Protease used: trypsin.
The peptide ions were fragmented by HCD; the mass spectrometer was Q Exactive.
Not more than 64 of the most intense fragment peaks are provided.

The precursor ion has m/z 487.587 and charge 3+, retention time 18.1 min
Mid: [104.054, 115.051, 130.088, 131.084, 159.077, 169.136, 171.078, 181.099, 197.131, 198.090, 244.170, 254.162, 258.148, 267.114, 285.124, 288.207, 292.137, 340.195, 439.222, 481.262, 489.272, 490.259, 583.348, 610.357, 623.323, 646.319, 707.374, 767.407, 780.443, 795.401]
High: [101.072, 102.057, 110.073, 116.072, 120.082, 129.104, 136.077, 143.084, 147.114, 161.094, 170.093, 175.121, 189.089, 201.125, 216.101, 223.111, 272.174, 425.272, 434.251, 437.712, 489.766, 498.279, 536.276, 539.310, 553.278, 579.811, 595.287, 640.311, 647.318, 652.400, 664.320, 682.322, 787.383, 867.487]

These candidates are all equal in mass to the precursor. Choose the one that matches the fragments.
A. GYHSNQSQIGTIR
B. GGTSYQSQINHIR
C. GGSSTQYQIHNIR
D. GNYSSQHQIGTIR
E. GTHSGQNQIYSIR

Choose B, GGTSYQSQINHIR.

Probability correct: 99%
What each peak is: immonium Y (136.077), y(1) (175.121), immonium H (110.073), y(7) (867.487), immonium Q (101.072), y(4) (539.310), y(8)-NH3^2 (489.766), y(5) (652.400), b(3) (216.101), y(3) (425.272), y(8)^2 (498.279), y(7)^2 (434.251), y(9)^2 (579.811), y(2) (288.207), y(8)-H2O^2 (489.272), b(3)-H2O (198.090), y(10)^2 (623.323), y(6) (780.443), b(4)-H2O (285.124), b(2) (115.051)